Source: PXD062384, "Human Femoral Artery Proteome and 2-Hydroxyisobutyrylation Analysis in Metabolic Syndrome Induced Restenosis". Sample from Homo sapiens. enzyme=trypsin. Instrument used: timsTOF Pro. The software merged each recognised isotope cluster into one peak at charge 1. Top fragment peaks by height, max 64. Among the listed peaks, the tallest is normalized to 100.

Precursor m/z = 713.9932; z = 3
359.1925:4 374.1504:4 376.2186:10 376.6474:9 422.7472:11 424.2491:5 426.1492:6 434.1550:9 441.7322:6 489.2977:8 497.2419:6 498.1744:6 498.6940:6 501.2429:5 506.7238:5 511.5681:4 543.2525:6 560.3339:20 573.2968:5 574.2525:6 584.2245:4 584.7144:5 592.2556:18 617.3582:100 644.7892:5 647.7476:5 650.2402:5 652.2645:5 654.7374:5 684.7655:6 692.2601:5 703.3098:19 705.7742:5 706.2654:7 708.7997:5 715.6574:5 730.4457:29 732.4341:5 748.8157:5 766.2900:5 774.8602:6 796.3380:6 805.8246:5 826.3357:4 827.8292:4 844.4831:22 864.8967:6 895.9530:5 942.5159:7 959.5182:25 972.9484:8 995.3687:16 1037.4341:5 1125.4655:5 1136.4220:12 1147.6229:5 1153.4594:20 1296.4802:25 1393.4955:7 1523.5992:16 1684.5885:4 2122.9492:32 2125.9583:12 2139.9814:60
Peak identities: y3-NH3 (359.1925) | y3 (376.2186) | b5^2+ (376.6474) | y8^2+ (422.7472) | b6^2+ (434.1550) | y4 (489.2977) | y5 (560.3339) | y10^2+ (573.2968) | b4-H2O (574.2525) | b4 (592.2556) | y6 (617.3582) | b10^2+ (705.7742) | y7 (730.4457) | y13^2+ (774.8602) | b13^2+ (826.3357) | y8 (844.4831) | y9 (959.5182) | b7 (995.3687) | b9 (1296.4802) | b10-NH3 (1393.4955) | b11 (1523.5992)
Proposed peptides:
* C[+119.0041]QKIC[+57.0215]DQWDNLGALTQK (confidence 85%)
Modifications: cysteinylation on C1 and carbamidomethylation on C5
Calculated mass: 2138.9547 Da
Error: +1.4 ppm
Share of listed intensity explained: 51%
Backbone bonds with an ion: 11 of 16
Precursor neutral mass: 2138.958 Da